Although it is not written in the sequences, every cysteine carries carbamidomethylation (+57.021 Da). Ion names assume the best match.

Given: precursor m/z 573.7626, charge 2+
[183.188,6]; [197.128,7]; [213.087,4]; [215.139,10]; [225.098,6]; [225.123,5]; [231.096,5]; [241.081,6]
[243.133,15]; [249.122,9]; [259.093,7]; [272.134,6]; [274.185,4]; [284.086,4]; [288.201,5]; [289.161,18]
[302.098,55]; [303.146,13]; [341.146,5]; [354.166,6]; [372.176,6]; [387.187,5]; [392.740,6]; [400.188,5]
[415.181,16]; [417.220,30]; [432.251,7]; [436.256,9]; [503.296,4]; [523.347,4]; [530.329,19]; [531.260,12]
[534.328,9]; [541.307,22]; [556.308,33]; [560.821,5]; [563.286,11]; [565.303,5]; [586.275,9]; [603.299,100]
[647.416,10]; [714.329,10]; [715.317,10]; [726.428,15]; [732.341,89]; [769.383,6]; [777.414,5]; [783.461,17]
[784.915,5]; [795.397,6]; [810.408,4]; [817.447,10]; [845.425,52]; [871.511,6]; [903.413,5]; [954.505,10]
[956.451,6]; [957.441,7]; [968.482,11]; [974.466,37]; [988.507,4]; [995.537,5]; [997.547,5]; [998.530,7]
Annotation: 215.139 = internal-EL-CO | 225.123 = internal-EL-H2O | 243.133 = internal-EL | 272.134 = y_2-NH3 | 284.086 = b_2-H2O | 289.161 = y_2 | 302.098 = b_2 | 354.166 = internal-ELE-H2O | 372.176 = internal-ELE | 387.187 = a_3 | 415.181 = b_3 | 417.220 = y_3 | 586.275 = y_4-NH3 | 603.299 = y_4 | 714.329 = y_5-H2O | 715.317 = y_5-NH3 | 732.341 = y_5 | 845.425 = y_6 | 956.451 = y_7-H2O | 957.441 = y_7-NH3 | 974.466 = y_7
Likeliest peptide: [Carbamyl]-EELEWQNR
Confidence: near certain
Mods: carbamylation on the N-terminus; Monoisotopic mass: 1145.5102 Da; Backbone bonds with an ion: 6 of 7; Protein: E3 ubiquitin-protein ligase LRSAM1 (LRSAM1, Q6UWE0); Species: Homo sapiens; Order not fixed by the main ion series: N7-R8

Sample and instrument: Sample organism: Homo sapiens. The sample: strain: BT-474; material: cultured breast cancer cells; extract: full proteome, hydrophilic strong anion exchange fractionation; fraction: 19. Enzyme: trypsin. For these spectra the fragmentation method was HCD.